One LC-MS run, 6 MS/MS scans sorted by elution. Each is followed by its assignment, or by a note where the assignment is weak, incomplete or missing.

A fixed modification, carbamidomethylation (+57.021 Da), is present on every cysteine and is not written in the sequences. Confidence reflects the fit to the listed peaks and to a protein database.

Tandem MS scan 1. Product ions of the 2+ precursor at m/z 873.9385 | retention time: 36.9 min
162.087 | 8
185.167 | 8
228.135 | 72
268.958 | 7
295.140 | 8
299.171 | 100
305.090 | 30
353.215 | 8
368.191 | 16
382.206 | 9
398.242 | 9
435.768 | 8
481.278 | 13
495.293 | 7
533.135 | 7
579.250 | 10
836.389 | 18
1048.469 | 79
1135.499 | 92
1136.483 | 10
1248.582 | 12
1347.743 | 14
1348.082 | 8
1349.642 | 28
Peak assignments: 579.25 -> y6, 836.39 -> y9, 1048.47 -> y11, 1135.50 -> y12, 1248.58 -> y13, 1349.64 -> y14, 228.14 -> b2, 299.17 -> b3, 398.24 -> b4, 481.28 -> b5-H2O
Assignment: INAVTISPDGSLCASGGK - highly likely, 90%
PTMs: only the fixed ones | Formula: C72H123N21O27S | Mass error: +0.4 ppm | Peptide ends: one end was not made by the enzyme

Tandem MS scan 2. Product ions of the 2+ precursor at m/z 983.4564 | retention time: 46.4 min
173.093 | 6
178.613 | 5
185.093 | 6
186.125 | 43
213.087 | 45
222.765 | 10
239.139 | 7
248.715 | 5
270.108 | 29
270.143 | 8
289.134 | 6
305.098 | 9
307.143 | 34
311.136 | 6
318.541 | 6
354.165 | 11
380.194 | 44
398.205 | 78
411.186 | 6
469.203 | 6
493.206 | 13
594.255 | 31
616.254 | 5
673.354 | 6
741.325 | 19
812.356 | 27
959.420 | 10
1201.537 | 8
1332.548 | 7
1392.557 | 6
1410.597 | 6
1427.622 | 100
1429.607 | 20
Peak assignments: 307.14 -> y2, 493.21 -> y4, 594.26 -> y5, 741.33 -> y6, 812.36 -> y7, 959.42 -> y8, 1201.54 -> y10, 1427.62 -> y12, 239.14 -> b2, 354.17 -> b3, 411.19 -> b4, 289.13 -> y2-H2O, 1410.60 -> y12-NH3, 185.09 -> int PD-CO, 186.13 -> int GK, 213.09 -> int PD, 270.11 -> int PDG, 398.21 -> int PDGK, 469.20 -> int PENQ
Assignment: [+27.9949]-IPDGKPENQFAFTGECK - highly likely, 90%
PTMs: formylation on the N-terminus | Formula: C86H128N22O29S | Mass error: +2.2 ppm

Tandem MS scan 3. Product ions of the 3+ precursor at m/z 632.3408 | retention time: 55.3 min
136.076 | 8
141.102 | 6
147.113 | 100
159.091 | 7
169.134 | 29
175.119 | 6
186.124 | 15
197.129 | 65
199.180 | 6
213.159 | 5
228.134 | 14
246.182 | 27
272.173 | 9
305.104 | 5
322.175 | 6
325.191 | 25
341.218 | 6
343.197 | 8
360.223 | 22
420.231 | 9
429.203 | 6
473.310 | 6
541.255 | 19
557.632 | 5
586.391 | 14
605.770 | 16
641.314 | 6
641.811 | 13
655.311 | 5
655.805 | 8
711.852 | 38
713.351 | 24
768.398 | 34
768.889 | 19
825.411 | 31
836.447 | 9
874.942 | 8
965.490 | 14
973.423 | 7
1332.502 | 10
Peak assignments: none made
Assignment: unknown

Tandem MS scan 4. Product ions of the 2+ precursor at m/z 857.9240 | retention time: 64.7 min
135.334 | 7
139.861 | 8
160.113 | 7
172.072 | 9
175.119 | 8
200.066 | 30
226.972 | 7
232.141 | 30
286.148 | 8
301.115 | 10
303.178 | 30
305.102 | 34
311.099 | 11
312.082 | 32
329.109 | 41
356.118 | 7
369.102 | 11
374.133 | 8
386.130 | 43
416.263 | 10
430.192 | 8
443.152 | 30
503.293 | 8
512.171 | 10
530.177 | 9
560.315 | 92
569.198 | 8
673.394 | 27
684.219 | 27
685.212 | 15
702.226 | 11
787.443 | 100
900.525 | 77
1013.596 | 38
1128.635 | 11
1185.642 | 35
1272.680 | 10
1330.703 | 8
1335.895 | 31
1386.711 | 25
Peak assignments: 175.12 -> y1, 232.14 -> y2, 303.18 -> y3, 416.26 -> y4, 503.29 -> y5, 560.32 -> y6, 673.39 -> y7, 787.44 -> y8, 900.53 -> y9, 1013.60 -> y10, 1128.64 -> y11, 1185.64 -> y12, 1272.68 -> y13, 1386.71 -> y15, 200.07 -> b2, 329.11 -> b3, 386.13 -> b4, 443.15 -> b5, 530.18 -> b6, 702.23 -> b8, 286.15 -> y3-NH3, 311.10 -> b3-H2O, 312.08 -> b3-NH3, 369.10 -> b4-NH3, 512.17 -> b6-H2O, 569.20 -> b7-H2O, 684.22 -> b8-H2O, 685.21 -> b8-NH3, 172.07 -> a2, 301.12 -> a3
Assignment: [+27.9949]-GNEGGSGDIINIGSIAGR - highly likely, 85%
PTMs: formylation on the N-terminus | Formula: C69H115N23O28 | Mass error: +3.1 ppm

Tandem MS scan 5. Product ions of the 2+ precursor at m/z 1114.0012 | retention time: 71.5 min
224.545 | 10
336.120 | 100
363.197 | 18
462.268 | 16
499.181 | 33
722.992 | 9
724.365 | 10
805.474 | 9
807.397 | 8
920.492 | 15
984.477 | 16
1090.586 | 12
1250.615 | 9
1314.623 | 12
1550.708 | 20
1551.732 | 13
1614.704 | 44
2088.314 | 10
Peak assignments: 363.20 -> y3, 462.27 -> y4, 724.37 -> y6, 984.48 -> y8, 1314.62 -> y11, 1614.70 -> y14, 336.12 -> b3, 499.18 -> b4, 807.40 -> y7-CH4SO, 1090.59 -> y10-CH4SO, 1250.62 -> y11-CH4SO
Assignment: DGYYIN[+0.9840]GQCGIIM[+15.9949]FDVTSR at M+1 - highly likely, 85%
PTMs: deamidation on N6 and oxidation on M13 | Formula: C96H144N24O33S2

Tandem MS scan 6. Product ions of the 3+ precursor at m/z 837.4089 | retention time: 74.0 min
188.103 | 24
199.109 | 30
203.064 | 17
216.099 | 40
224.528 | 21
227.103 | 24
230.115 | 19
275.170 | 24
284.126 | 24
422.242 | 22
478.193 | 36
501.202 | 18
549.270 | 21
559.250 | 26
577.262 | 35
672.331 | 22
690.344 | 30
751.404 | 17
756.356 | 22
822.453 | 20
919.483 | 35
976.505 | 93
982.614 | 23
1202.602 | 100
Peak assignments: 275.17 -> y2, 422.24 -> y3, 751.40 -> y6, 919.48 -> y8, 976.51 -> y9, 1202.60 -> y11, 216.10 -> b2, 478.19 -> b4, 577.26 -> b5, 690.34 -> b6, 559.25 -> b5-H2O, 672.33 -> b6-H2O, 188.10 -> a2, 199.11 -> int PE-CO, 203.06 -> int DS, 227.10 -> int PE, 284.13 -> int PEG
Assignment: NTFDVIITDSSDPEGPAESLFQK - highly likely, 90%
PTMs: none | Formula: C110H168N26O41 | Mass error: +7.5 ppm

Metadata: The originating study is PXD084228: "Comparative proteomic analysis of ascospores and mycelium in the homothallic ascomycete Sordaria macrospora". Sample from Sordaria macrospora. Recorded for this sample: genotype: wild type; medium: SWG medium. Digest: trypsin. Instrument: Q Exactive HF; fragmentation: HCD.